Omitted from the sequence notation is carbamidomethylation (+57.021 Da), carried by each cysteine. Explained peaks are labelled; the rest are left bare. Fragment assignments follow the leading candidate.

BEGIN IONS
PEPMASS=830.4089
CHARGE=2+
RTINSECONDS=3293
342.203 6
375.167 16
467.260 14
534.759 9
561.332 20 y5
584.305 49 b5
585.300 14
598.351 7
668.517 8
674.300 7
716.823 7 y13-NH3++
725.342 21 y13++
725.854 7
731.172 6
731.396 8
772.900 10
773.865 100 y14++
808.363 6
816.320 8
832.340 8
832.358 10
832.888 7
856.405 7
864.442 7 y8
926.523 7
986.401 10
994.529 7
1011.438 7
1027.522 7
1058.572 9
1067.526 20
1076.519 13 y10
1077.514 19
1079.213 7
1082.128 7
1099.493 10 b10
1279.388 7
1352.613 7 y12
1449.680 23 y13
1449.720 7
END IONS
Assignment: LPPFEPDSSEPIFGK
Estimated confidence: good
Mods: none | Molecular formula: C78H114N16O24 | Precursor mass error: -9.6 ppm | Precursor neutral mass: 1658.803 Da | Stretches of unproven order: F4-E5, P6-D7, S8-E10, P11-K15

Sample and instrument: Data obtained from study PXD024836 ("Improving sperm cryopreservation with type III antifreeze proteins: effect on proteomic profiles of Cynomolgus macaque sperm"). Recorded for this sample: organism: Macaca fascicularis; material: sperm. Digest: trypsin. Source instrument: timsTOF Pro.